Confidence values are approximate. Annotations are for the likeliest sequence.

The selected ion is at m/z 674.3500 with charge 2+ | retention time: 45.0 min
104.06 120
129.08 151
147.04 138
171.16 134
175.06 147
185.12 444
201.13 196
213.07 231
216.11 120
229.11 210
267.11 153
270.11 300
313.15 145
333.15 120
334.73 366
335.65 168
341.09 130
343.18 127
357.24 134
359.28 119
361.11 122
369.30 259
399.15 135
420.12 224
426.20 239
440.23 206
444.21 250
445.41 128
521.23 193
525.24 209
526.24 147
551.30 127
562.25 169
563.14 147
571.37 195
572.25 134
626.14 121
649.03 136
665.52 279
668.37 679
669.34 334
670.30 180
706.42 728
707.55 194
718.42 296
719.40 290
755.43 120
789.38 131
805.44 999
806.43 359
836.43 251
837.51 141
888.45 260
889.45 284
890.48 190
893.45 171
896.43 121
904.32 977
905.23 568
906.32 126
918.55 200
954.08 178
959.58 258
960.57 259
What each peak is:
y1-H2O	129.08
y1	147.04
a2	201.13
b2	229.11
y2	333.15
b3	343.18
y3	420.12
b4-H2O	426.20
b4	444.21
y4	521.23
b5-H2O	525.24
prec-H2O²⁺	665.52
y6	706.42
y6 M+1	707.55
y7	805.44
y7 M+1	806.43
y8	904.32
y8 M+1	905.23
Possible sequences:
* LDNTVVGQTSWK (confidence 99%)
Modified residues: none
Molecular formula: C59H94N16O20
Error: +1.8 ppm
Matched intensity: 40%
Cleavages seen: 9 of 11
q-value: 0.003
Precursor neutral mass: 1346.685 Da
Order not fixed by the main ion series: L1-D2, G7-Q8

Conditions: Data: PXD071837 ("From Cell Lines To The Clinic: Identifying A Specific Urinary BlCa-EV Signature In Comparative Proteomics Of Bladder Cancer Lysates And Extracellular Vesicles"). In terms of species, the sample is from Homo sapiens. The digesting enzyme was trypsin. How were the spectra acquired? On Orbitrap Eclipse, using HCD. The fragment scans are low resolution (about ±0.5 m/z).